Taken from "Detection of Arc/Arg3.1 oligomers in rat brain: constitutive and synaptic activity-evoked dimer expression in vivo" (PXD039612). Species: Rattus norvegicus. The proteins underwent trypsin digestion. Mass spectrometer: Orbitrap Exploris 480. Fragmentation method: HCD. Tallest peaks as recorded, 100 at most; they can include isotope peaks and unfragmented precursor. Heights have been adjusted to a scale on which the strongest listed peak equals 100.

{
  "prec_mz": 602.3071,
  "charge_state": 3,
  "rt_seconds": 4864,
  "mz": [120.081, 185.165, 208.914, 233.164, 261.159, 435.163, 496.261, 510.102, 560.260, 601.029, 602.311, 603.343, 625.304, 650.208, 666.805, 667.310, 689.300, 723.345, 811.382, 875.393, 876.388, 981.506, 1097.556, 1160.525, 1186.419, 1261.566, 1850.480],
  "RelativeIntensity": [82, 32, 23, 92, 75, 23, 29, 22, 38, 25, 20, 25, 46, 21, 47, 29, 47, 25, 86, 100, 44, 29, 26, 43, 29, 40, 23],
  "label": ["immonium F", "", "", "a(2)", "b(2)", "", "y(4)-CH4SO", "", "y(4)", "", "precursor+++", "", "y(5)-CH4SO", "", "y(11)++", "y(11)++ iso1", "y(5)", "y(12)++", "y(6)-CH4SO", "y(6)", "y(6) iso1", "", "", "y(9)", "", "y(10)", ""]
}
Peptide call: FLVLATDGLWETM[Oxidation]HR, probability 99%
Monoisotopic mass: 1803.8978 Da; Intensity explained: 75%; Cleavages seen: 8 of 14; Protein match: [Pyruvate dehydrogenase [acetyl-transferring]]-phosphatase 1, mitochondrial (Pdp1, O88483); Location: 412-426; Observed mass: 1803.899 Da